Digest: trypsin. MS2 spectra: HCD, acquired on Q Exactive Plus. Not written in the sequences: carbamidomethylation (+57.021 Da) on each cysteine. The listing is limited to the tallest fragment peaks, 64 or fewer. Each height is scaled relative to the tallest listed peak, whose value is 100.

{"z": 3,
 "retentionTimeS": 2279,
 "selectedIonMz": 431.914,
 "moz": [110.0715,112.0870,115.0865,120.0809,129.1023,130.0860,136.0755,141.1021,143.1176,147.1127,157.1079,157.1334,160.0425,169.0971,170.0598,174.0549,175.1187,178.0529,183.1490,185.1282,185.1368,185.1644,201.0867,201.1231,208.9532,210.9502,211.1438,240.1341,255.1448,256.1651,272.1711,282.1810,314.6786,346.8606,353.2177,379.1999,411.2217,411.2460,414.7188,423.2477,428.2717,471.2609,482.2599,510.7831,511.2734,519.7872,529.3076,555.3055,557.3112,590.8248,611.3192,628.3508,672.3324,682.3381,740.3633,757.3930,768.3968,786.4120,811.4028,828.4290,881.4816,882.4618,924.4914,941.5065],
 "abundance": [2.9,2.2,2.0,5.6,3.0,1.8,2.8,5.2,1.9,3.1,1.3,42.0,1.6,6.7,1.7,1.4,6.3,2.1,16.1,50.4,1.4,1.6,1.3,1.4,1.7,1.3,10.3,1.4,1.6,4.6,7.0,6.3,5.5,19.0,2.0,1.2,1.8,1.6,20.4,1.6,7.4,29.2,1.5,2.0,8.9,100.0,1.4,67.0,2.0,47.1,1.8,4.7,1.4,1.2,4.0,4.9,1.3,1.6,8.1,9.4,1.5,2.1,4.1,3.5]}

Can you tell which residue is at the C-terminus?
Arginine, written R.

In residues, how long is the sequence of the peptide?
The peptide has 12 residues.

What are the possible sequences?
LAAPLAEAERPR 99%

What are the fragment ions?
y1 175.1187; y2 272.1711; y3 428.2717; y4 557.3112; y5 628.3508; y5(2+) 314.6786; y6 757.3930; y6(2+) 379.1999; y7 828.4290; y7(2+) 414.7188; y8 941.5065; y8(2+) 471.2609; y9(2+) 519.7872; y9(3+) 346.8606; y10(2+) 555.3055; y11(2+) 590.8248; b2 185.1282; b3 256.1651; b4 353.2177; y1-18 157.1079; y2-17 255.1448; y3-17 411.2460; y5-17 611.3192; y6-17 740.3633; y7-17 811.4028; y8-17 924.4914; y9-18(2+) 510.7831; y9-17(2+) 511.2734; a2 157.1334; int(AP-28) 141.1021; int(AP) 169.0971; int(PL-28) 183.1490; int(AE) 201.0867; int(PL) 211.1438; int(AAP) 240.1341; int(APL) 282.1810; int(PLAE) 411.2217; int(PLAEA) 482.2599; imm. R-17 112.0870